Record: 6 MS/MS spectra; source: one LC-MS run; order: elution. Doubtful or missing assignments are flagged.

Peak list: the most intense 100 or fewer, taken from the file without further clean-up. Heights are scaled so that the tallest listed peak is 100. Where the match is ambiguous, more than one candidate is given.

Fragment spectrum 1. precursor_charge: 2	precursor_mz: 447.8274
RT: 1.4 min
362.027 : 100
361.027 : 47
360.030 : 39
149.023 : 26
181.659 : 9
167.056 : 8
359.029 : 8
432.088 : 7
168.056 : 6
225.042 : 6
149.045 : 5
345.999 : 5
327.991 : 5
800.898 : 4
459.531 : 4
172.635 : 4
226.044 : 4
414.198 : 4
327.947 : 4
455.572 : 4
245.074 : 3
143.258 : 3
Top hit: not identified

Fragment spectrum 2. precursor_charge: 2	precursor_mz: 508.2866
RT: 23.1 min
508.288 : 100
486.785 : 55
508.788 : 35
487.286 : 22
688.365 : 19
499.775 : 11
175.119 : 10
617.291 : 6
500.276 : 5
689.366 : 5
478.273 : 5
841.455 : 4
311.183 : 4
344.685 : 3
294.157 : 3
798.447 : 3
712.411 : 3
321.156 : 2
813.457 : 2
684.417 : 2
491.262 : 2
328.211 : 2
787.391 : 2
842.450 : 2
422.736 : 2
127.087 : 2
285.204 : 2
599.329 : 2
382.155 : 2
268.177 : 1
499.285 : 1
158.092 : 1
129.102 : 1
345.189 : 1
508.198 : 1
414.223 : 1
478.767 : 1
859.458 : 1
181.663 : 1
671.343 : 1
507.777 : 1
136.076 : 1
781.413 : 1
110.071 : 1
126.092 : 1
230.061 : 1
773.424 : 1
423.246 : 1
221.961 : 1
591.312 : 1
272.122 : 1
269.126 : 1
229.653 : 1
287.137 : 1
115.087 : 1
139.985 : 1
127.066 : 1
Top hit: unassigned

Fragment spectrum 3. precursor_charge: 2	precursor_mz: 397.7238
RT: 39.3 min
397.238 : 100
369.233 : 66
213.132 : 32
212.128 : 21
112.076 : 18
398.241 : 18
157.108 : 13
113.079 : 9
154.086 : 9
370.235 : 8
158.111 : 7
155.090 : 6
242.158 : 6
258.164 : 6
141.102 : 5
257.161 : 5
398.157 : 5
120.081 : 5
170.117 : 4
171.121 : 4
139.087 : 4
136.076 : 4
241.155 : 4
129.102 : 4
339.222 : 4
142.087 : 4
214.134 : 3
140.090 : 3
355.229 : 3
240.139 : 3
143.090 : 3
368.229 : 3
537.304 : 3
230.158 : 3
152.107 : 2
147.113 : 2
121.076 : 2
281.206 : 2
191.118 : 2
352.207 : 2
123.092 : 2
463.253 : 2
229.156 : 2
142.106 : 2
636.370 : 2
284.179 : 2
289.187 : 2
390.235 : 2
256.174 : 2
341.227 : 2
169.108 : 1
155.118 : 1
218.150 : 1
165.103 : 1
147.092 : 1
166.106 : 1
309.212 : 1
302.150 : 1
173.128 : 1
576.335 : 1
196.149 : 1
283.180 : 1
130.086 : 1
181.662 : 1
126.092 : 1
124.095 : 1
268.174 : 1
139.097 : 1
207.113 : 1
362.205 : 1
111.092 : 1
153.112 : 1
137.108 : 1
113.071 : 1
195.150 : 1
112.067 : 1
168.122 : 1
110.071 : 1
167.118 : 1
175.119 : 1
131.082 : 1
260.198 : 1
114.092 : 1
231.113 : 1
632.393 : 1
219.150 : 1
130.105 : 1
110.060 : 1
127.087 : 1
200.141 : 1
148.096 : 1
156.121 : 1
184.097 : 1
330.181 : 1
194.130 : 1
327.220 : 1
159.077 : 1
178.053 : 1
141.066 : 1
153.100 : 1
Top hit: AFLTSQK
Chance of being right: 0.70
Other possibilities: another sequence or form (0.30)
Interpreted peaks: 147.11 (y1), 362.21 (y3), 463.25 (y4), 576.34 (y5), 129.10 (y1-H2O), 130.09 (y1-NH3), 257.16 (y2-H2O), 191.12 (a2), 120.08 (imm. F), 130.11 (y1-H2O iso1)

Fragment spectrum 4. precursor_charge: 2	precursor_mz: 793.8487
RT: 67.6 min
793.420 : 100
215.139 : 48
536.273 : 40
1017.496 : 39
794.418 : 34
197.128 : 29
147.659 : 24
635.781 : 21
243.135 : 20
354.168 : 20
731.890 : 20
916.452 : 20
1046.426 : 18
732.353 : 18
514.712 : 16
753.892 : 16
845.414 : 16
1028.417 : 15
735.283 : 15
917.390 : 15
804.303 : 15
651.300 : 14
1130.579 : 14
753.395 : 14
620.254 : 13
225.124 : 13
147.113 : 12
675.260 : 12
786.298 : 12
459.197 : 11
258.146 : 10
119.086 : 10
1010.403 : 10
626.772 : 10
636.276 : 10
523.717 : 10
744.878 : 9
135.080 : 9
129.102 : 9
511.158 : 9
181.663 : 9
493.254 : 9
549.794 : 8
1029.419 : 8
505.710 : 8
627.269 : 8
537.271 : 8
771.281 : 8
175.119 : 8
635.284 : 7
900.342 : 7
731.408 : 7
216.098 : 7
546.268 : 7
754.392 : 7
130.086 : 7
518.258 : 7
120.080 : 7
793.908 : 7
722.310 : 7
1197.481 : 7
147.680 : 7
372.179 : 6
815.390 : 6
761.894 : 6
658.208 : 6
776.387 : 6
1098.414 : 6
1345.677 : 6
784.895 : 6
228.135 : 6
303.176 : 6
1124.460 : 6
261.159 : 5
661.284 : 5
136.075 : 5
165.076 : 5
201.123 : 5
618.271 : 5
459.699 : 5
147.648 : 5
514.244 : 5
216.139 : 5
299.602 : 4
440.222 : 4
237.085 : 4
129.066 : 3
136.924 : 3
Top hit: no reliable match

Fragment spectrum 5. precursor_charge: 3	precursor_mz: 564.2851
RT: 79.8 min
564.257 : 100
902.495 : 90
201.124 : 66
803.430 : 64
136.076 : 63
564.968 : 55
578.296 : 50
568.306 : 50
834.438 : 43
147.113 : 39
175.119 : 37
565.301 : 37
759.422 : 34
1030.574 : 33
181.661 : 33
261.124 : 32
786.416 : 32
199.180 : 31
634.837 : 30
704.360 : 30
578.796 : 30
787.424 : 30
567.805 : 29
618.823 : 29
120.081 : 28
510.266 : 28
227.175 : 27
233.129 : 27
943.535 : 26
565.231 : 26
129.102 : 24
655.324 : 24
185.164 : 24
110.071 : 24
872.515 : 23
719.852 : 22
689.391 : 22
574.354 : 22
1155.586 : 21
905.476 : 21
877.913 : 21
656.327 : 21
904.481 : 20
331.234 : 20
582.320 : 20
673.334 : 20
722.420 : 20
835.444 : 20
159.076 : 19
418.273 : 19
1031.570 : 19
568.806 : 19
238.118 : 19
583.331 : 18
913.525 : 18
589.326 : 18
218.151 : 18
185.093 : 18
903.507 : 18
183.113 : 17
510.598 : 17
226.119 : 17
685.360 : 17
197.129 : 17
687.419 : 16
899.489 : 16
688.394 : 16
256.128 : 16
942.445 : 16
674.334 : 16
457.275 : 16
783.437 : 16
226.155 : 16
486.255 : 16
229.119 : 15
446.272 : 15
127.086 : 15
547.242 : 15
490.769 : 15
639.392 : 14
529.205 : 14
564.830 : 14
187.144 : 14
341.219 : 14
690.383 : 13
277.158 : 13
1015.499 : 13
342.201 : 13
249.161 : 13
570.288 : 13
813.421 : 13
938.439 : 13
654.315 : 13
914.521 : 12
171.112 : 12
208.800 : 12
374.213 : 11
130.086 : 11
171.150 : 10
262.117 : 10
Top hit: none found

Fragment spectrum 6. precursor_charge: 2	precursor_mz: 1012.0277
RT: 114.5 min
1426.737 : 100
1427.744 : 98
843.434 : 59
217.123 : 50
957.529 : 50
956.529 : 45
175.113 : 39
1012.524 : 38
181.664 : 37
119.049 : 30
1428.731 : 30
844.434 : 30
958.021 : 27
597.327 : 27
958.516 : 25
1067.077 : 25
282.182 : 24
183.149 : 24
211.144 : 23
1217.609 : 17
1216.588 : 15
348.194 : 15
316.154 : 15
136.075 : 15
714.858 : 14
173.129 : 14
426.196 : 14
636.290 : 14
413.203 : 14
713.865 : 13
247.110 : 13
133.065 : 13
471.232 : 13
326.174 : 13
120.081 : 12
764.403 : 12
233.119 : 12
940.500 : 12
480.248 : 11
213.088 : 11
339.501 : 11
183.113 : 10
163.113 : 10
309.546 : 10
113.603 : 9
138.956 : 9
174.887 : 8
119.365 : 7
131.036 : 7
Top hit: TVDPLAPLMELPGVAAASDR
Chance of being right: 0.90
Calculated monoisotopic mass: 2022.0456 Da
Interpreted peaks: 843.43 (y9), 956.53 (y10), 1216.59 (y12), 1426.74 (y14), 713.87 (y14^2+), 316.15 (b3), 413.20 (b4), 597.33 (b6), 183.11 (b2-H2O), 173.13 (a2), 282.18 (internal-PLA), 326.17 (internal-DPL), 844.43 (y9 iso1), 957.53 (y10 iso1), 1427.74 (y14 iso1)

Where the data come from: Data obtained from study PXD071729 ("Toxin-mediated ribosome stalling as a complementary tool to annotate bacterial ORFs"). The biological source of the sample is Mycobacterium tuberculosis H37Rv. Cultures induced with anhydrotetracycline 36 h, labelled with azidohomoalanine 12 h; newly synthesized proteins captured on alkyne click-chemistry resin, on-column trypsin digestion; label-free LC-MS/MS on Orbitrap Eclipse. Enzyme used for proteolysis: trypsin. Instrument of acquisition: Orbitrap Eclipse.